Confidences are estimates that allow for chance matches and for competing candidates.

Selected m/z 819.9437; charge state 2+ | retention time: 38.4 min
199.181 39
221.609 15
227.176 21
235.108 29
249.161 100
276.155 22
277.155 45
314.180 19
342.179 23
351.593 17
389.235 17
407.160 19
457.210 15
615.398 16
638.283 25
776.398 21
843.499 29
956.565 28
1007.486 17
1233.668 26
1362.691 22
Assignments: 276.16 y2 | 389.24 y3 | 615.40 y5 | 843.50 y7 | 956.57 y8 | 1233.67 y10 | 1362.69 y11 | 277.16 b2 | 249.16 a2
Candidate: YLENYINNLILEK (firm, 99%)
Mods: none | Chemical formula: C76H119N17O23 | Monoisotopic mass: 1637.8665 Da | Intensity explained: 54% | Bonds covered: 7 of 12 | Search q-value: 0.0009

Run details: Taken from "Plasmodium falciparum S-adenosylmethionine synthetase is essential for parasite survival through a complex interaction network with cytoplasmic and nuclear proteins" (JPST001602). Sample details: organism: Plasmodium falciparum; strain: NF54; extract: streptavidin pull-down of biotinylated proteins; method: nanoLC-MS/MS Orbitrap Exploris 480 DDA positive mode. The digestion used trypsin. Peptide fragmentation: HCD.